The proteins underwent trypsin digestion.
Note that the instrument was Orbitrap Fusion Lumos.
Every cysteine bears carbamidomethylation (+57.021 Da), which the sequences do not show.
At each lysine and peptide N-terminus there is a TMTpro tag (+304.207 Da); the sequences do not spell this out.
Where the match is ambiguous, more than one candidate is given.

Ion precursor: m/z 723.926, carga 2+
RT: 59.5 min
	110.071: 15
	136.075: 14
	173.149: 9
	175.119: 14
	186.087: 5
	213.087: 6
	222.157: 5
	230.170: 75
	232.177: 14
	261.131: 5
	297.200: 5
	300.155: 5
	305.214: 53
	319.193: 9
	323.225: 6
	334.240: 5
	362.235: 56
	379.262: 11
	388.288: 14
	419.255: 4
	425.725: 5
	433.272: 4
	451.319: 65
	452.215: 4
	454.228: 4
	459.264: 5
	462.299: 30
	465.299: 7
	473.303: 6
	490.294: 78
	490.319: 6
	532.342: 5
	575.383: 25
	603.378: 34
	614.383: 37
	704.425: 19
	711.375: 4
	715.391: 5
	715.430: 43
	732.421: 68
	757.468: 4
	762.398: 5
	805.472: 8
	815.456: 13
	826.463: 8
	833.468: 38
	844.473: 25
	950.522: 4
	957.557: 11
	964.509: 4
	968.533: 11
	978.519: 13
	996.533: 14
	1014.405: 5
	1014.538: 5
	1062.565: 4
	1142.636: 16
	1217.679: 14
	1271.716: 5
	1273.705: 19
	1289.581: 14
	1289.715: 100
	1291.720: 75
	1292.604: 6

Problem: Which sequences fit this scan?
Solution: GQLETYK
Probability: 0.99

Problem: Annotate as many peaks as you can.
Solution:
136.075: Imm-Y
305.214: cleaved tag
334.240: a1
362.235: b1
451.319: y1
462.299: a2
490.294: b2
575.383: a3
603.378: b3
614.383: y2
704.425: a4
715.391: b4-NH3
715.430: y3
732.421: b4
805.472: a5
815.456: b5-H2O
826.463: y4-H2O
833.468: b5
844.473: y4
957.557: y5
968.533: a6
978.519: b6-H2O
996.533: b6

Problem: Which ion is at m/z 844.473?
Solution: At m/z 844.473 the ion is y4, which denotes the last 4 residues (ETYK), charge 1+.

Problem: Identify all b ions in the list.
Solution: b1, b2, b3, b4, b5 and b6.

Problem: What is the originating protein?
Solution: Protein Hook homolog 3 (Hook3, Q8BUK6), residues 366 to 372.